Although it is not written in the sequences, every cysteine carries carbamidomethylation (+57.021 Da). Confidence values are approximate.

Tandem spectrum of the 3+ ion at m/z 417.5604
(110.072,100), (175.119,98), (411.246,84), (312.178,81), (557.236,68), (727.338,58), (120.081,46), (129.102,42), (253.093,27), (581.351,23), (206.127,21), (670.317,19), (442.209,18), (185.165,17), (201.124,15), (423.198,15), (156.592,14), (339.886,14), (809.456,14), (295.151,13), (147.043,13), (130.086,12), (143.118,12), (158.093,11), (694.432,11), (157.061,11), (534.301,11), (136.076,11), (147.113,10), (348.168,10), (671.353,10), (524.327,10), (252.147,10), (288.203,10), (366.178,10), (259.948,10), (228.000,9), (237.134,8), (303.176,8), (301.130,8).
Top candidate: [Formyl]-YLHDLGIVHR (90%)
Elemental formula: C57H87N17O15; Precursor error: +2.1 ppm; Bonds covered: 7 of 9; Measured neutral mass: 1249.659 Da
Matched peaks:
(110.072,100) (immonium H), (175.119,98) (y1+), (411.246,84) (y3+), (312.178,81) (y2+), (557.236,68) (b4+), (727.338,58) (b6+), (120.081,46) (?), (129.102,42) (?), (253.093,27) (HD internal), (581.351,23) (y5+), (206.127,21) (y3++), (670.317,19) (b5+), (442.209,18) (b3+), (185.165,17) (?), (201.124,15) (?), (423.198,15) (HDLG internal), (156.592,14) (y2++), (339.886,14) (?), (809.456,14) (y7+), (295.151,13) (y2-NH3+), (147.043,13) (?), (130.086,12) (?), (143.118,12) (?), (158.093,11) (y1-NH3+), (694.432,11) (y6+), (157.061,11) (?), (534.301,11) (?), (136.076,11) (immonium Y), (147.113,10) (?), (348.168,10) (?), (671.353,10) (?), (524.327,10) (y4+), (252.147,10) (?), (288.203,10) (?), (366.178,10) (LHD internal), (259.948,10) (?), (228.000,9) (?), (237.134,8) (VH internal), (303.176,8) (?), (301.130,8) (?).

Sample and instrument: Organism(s): Homo sapiens. Recorded for this sample: strain: VCaP; material: prostate cancer cell line. Proteins were proteolysed with trypsin. Instrument: Q Exactive Plus; fragmentation: HCD.